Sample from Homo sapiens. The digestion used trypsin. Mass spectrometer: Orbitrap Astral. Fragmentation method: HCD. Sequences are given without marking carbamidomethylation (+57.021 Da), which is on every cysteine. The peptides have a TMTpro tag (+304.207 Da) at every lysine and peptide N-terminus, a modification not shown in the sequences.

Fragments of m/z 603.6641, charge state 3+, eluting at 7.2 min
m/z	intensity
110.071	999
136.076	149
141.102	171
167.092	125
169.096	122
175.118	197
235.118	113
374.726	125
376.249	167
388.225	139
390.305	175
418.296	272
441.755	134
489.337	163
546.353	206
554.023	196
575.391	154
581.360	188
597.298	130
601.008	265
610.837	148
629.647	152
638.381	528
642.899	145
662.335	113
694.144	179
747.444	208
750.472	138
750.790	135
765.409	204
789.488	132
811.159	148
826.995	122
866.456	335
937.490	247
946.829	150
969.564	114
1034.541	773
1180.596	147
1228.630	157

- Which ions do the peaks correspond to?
  175.118: y1+ | 765.409: y6+ | 866.456: y7+ | 937.490: y8+ | 1034.541: y9+ | 1228.630: y11+ | 418.296: b1+ | 581.360: b2+ | 638.381: b3+ | 388.225: b4++ | 390.305: a1+ | 141.102: PA-CO internal | 169.096: PA internal | 235.118: HP internal | 110.071: immonium H | 136.076: immonium Y

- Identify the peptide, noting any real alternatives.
    LYGHPATCLAVFR: 0.99

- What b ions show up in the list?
  b1, b2, b3 and b4.

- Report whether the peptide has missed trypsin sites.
  None.

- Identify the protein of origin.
  General transcription factor IIH subunit 4 (GTF2H4, Q92759), residues 34 to 46.